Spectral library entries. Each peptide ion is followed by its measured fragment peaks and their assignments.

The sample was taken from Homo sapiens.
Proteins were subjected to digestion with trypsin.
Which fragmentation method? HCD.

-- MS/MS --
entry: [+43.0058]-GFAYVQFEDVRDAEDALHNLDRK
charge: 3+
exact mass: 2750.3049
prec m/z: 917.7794
#m/z, Abundance, label
120.081, 50, imm. F
129.102, 20, y1-H2O+
136.076, 22, imm. Y
147.113, 8, y1+
175.119, 11, 
207.112, 7, 
220.108, 9, a2+
248.103, 68, b2+
258.108, 18, 
303.214, 19, y2+
319.140, 100, b3+
361.150, 6, 
371.192, 6, 
391.716, 6, y6++
482.203, 20, b4+
645.368, 11, y5+
686.307, 6, 
730.385, 9, 
762.385, 7, 
782.422, 8, y6+
826.427, 41, y14++
883.940, 7, y15++
948.458, 11, y16++
957.947, 7, 
966.548, 17, y8+
1013.468, 8, 
1021.994, 42, y17++
1068.517, 7, 
1068.990, 6, 
1071.513, 21, 
1077.022, 23, y18-H2O++
1086.026, 54, y18++
1126.547, 7, y19-H2O++
1135.560, 61, y19++
1153.043, 13, 
1208.588, 9, y20-NH3++
1217.091, 40, y20++
1252.609, 27, y21++
1281.654, 6, y11+
1304.575, 10, 
Confidence: 99%

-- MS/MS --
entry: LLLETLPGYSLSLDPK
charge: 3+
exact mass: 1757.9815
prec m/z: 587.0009
#m/z, Abundance, label
102.056, 11, imm. E
120.081, 33, 
129.103, 25, y1-H2O+
136.076, 57, imm. Y
147.113, 14, y1+
155.082, 13, int. PG
173.129, 30, int. SL-CO
175.119, 12, 
187.072, 15, 
199.181, 35, a2+
201.124, 33, int. SL
212.103, 10, 
213.087, 11, int. DP
213.160, 9, 
215.140, 16, int. TL
226.156, 13, y2-H2O+
227.176, 27, b2+
243.135, 27, int. LE
244.166, 100, y2+
258.109, 20, 
326.171, 23, int. LDP
327.130, 29, 
330.166, 13, 
344.182, 17, int. LET
345.141, 14, 
369.178, 10, 
427.183, 11, 
439.256, 12, 
440.215, 15, 
498.220, 10, 
538.788, 10, y10++
552.340, 12, b5-H2O+
559.311, 31, y5+
570.351, 12, b5+
665.425, 9, b6-H2O+
672.394, 13, y6+
759.426, 25, y7+
833.406, 22, 
979.514, 12, y9+
1076.566, 16, y10+
Confidence: 99%

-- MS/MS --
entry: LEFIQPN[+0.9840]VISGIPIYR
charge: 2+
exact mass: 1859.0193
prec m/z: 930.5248
#m/z, Abundance, label
101.072, 12, imm. Q
110.072, 11, 
120.082, 39, imm. F
129.103, 13, 
136.077, 19, imm. Y
147.114, 10, 
175.120, 23, y1+
185.166, 12, int. VI-CO
187.109, 10, 
213.161, 16, int. VI
215.140, 16, a2+
227.104, 16, 
233.166, 31, int. FI-CO
242.152, 23, int. IQ
243.135, 69, b2+
254.151, 11, 
260.141, 15, 
261.161, 18, int. FI
288.137, 30, 
389.221, 13, int. FIQ
390.204, 81, b3+
475.294, 17, a4+
503.290, 14, b4+
518.266, 11, int. EFIQ
522.304, 14, 
548.323, 33, y4+
615.353, 27, y11++
670.383, 11, 
670.875, 12, y12-NH3++
691.345, 23, 
805.461, 23, y7+
891.457, 11, 
918.545, 22, y8+
1017.620, 21, y9+
1061.578, 11, 
1082.552, 16, 
1132.640, 14, y10+
1162.621, 11, 
1211.641, 13, 
1229.695, 100, y11+
Confidence: 99%